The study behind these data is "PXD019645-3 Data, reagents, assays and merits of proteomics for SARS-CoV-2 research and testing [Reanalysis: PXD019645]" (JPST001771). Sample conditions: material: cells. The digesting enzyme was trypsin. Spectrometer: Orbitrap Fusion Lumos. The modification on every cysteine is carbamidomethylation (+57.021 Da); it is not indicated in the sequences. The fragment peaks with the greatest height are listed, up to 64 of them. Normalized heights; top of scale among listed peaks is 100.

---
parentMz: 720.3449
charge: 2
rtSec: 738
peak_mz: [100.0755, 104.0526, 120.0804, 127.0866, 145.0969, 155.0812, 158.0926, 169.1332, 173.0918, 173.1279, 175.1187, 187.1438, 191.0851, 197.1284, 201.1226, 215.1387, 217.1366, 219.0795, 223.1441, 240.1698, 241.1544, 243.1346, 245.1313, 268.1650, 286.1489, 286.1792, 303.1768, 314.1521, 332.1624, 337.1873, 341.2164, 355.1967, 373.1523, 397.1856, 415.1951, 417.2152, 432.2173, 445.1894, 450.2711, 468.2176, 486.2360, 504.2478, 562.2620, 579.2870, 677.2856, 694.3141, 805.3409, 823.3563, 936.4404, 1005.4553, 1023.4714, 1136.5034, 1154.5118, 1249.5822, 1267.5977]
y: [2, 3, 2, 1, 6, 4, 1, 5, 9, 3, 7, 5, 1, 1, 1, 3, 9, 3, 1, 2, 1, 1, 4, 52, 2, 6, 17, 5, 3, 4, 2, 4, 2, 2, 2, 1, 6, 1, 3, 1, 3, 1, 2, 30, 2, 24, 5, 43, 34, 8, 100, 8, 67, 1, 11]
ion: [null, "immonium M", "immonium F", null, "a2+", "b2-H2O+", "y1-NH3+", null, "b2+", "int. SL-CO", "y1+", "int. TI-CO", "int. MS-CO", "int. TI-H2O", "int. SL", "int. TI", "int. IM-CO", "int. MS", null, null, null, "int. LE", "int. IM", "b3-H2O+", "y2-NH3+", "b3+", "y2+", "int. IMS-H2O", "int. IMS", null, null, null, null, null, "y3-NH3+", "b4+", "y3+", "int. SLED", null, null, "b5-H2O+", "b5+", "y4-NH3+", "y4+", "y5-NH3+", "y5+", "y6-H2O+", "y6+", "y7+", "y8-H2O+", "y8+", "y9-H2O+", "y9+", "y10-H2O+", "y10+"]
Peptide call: ATIMSLEDFEQR (99%)
Mods: none
Intensity explained: 94%
Backbone bonds with an ion: 10 of 11
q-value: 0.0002
Precursor neutral mass: 1438.675 Da
Order taken from the database: A1-T2